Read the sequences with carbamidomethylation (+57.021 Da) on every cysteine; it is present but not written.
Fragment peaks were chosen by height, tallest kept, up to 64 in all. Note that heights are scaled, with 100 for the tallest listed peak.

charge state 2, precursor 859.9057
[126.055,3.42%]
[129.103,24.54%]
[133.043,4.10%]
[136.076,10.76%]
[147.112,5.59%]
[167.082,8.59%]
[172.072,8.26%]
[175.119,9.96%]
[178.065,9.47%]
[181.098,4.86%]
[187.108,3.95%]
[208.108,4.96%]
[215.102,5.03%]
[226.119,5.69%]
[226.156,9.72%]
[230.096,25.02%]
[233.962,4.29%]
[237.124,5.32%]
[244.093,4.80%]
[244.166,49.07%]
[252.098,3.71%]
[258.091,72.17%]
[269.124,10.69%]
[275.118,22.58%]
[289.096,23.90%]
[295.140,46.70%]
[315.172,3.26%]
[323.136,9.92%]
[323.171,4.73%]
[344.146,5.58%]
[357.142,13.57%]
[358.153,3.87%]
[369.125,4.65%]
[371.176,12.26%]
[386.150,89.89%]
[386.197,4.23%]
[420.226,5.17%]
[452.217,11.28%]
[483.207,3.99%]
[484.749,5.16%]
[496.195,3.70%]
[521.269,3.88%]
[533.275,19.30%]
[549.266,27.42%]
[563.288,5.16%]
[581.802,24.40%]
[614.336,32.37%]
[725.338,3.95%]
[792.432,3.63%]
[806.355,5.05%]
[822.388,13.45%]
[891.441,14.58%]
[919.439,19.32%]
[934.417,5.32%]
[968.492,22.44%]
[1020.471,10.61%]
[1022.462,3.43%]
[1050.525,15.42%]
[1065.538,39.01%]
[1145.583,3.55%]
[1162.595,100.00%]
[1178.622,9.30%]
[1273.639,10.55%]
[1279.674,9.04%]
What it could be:
#1 [+43.0058]-QPCQPPPQEPCIPK | 99%
PTMs: carbamylation on the N-terminus
Theoretical neutral mass: 1717.7916 Da
Error: +3.0 ppm
Bonds covered: 8 of 13
Measured neutral mass: 1717.797 Da
Order taken from the database: C3-Q4, P7-E9, P10-I12
Assignments: 147.11 -> y1 +K, 244.17 -> y2 +P, 614.34 -> y5 +PCI, 968.49 -> y8 +PQE, 484.75 -> y8^2, 1065.54 -> y9 +P, 533.28 -> y9^2, 1162.60 -> y10 +P, 581.80 -> y10^2, 172.07 -> b1 +[+43.0058]-Q, 269.12 -> b2 +P, 129.10 -> y1-H2O, 226.16 -> y2-H2O, 1273.64 -> y11-NH3, 252.10 -> b2-NH3, 323.17 -> QPP internal, 371.18 -> PCI internal, 386.15 -> PCQ internal, 420.23 -> QPPP internal, 452.22 -> PPQE internal, 483.21 -> PCQP internal, 549.27 -> PPPQE internal, 133.04 -> imm. C(cam)

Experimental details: Sample organism: Homo sapiens. The protease here was trypsin. Ion dissociation was performed by HCD.